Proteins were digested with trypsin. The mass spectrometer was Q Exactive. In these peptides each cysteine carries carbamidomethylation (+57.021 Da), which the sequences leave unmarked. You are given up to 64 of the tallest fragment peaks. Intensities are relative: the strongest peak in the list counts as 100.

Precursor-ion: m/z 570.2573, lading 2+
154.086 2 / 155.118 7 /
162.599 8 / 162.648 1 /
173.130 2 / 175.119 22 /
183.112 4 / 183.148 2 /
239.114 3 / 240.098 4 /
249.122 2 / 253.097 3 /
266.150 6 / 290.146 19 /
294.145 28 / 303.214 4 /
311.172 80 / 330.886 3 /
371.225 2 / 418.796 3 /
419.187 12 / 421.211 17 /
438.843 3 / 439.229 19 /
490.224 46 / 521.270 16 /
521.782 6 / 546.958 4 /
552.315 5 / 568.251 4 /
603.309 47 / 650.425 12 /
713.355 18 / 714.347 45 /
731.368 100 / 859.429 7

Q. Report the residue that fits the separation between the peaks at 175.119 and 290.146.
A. The residue matching the gap of 115.027 is aspartate (D), residue mass 115.027.

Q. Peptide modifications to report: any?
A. Yes, list phosphorylation on S1.

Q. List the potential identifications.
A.
1) S[Phospho]LQQLAEDR (prob. 0.99)

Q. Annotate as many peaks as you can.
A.
ion	m/z
y1	175.119
b2-98	183.112
a2	253.097
y2	290.146
b3-98	311.172
y3	419.187
y7-18^2	421.211
b4-98	439.229
y4	490.224
p-98^2	521.270
b5-98	552.315
y5	603.309
y6-18	713.355
y6-17	714.347
y6	731.368
y7	859.429